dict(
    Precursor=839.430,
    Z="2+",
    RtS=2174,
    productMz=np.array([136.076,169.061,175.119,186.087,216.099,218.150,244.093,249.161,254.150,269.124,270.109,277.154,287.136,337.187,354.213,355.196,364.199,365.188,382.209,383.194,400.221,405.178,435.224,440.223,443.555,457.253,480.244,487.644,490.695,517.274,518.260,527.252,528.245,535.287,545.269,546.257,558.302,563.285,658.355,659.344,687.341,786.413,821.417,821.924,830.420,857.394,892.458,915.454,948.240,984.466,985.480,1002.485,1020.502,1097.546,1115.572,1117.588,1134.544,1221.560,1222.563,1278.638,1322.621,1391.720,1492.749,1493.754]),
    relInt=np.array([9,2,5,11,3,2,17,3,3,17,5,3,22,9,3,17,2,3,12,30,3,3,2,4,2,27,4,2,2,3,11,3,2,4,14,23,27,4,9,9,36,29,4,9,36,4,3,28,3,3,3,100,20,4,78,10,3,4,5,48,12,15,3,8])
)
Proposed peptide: QGTLYLSEVETPNAR (confidence 99%)
Calculated monoisotopic mass: 1676.8370 Da
Organism: Homo sapiens
Peak annotations: 1002.485 (y9) | 1115.572 (y10) | 1278.638 (y11) | 687.341 (y6) | 830.420 (precursor-H2O++) | 383.194 (b4-NH3) | 786.413 (y7) | 915.454 (y8) | 457.253 (y4) | 558.302 (y5) | 546.257 (b5-NH3) | 287.136 (b3) | 269.124 (b3-H2O) | 1391.720 (y12) | 545.269 (b5-H2O) | 382.209 (b4-H2O) | 186.087 (b2) | 136.076 (Y immonium) | 659.344 (b6-NH3) | 658.355 (b6-H2O) | 270.109 (b3-NH3) | 175.119 (y1) | 440.223 (y4-NH3) | 535.287 (a5) | 563.285 (b5) | 277.154 (LY internal) | 984.466 (y9-H2O) | 249.161 (LY-CO internal) | 400.221 (b4) | 435.224 (GTLY internal) | 169.061 (b2-NH3)

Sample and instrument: The sample is from Homo sapiens. For these spectra the fragmentation method was HCD.